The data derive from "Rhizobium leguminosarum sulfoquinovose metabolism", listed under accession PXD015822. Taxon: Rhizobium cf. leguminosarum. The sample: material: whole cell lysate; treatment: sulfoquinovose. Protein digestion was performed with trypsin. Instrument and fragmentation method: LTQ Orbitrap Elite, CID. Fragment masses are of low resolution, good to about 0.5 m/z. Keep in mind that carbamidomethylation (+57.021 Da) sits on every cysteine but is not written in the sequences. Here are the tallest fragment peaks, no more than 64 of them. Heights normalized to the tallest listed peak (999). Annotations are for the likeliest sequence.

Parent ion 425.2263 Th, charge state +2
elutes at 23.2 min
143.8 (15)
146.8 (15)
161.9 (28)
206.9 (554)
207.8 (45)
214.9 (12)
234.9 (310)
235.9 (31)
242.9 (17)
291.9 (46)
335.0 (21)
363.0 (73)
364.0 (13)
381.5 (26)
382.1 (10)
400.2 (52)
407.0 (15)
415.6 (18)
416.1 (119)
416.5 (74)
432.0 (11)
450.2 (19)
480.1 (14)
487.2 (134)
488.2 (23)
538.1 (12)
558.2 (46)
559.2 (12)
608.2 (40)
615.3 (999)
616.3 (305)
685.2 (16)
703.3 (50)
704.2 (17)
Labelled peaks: 400.2: y4 | 487.2: y5 +S | 558.2: y6 +A | 615.3: y7 +G | 381.5: y8 2+ +F | 234.9: b2 +SF | 291.9: b3 +G | 363.0: b4 +A | 703.3: b8 | 206.9: a2 | 335.0: a4 | 416.1: p-H2O 2+ | 364.0: b4 isotope | 488.2: y5 isotope | 559.2: y6 isotope | 616.3: y7 isotope | 704.2: b8 isotope
Best hit: SFGASGPVK
Confidence in the match: 99%
Alternative assignments: nothing close
Mods: none
Molecular formula: C38H60N10O12
Calculated mass: 848.4392 Da
Error: -1.4 ppm
Matched intensity: 88%
Bonds covered: 6 of 8
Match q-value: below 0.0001